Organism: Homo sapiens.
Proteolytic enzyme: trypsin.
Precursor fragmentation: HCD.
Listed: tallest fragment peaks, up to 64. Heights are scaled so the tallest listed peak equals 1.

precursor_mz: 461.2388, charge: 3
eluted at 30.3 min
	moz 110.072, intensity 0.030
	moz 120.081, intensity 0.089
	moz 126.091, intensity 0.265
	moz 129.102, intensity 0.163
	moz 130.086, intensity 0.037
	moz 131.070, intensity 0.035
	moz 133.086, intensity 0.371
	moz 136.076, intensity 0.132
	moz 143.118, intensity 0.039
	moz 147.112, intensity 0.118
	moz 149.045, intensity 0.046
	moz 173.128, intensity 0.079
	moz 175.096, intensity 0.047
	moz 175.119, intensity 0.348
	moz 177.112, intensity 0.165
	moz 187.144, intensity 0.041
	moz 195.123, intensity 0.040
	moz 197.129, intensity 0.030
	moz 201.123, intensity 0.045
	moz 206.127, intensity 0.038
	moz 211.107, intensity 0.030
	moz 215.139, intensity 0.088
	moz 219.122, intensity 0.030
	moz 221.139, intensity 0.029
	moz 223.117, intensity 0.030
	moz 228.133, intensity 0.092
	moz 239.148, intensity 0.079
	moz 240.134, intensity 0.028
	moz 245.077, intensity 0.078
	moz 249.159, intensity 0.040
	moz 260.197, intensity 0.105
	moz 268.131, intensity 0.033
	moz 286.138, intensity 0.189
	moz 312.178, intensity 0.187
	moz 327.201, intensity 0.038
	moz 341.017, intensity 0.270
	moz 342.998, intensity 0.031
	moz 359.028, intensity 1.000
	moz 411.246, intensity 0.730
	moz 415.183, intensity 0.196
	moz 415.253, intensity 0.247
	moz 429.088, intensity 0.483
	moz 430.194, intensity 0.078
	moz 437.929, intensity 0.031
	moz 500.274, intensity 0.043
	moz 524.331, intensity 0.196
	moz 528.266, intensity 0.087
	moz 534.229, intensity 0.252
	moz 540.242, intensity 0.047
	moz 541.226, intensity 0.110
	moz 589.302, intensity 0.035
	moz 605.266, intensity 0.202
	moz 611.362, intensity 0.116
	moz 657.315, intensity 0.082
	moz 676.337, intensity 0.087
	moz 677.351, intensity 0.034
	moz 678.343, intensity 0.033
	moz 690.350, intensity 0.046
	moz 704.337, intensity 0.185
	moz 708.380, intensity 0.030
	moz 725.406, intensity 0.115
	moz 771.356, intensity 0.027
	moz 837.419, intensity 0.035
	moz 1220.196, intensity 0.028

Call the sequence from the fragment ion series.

Converting the precursor at m/z 461.2388 (3+) to neutral mass gives 1380.695 Da.

The y series is read from the C-terminus and starts from water plus a proton (19.018):
y1 175.119: +156.101 = R
y2 312.178: +137.059 = H
y3 411.246: +99.068 = V
y4 524.331: +113.085 = L/I
y5 611.362: +87.031 = S
y6 725.406: +114.044 = N
Final y -> MH+: 656.30 = an unresolved gap

Here is the b series, read from the N-terminus and starting from a proton (1.007):
b2 286.138: +285.131 = possibly E + R, or V + W (order not shown)
b3 415.183: +129.045 = E
b4 528.266: +113.083 = L/I
b5 657.315: +129.049 = E
b6 771.356: +114.041 = N

From these steps alone: {285.131}ELENSLVHR. L is written for L/I.

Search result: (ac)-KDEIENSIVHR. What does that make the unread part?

- (ac)-KD: calculated 285.132, observed 285.131
Total: 1380.700 Da calculated, 1380.695 Da from the precursor.

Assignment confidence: 99%
Fragment ions:
- Imm-H, 110.072
- a1, 143.118
- y1, 175.119
- y3^2, 206.127
- b2-18, 268.131
- b2, 286.138
- y2, 312.178
- y3, 411.246
- b3, 415.183
- a4, 500.274
- y4, 524.331
- b4, 528.266
- y5, 611.362
- b5, 657.315
- y6-17, 708.380
- y6, 725.406
- b6, 771.356
- y7-17, 837.419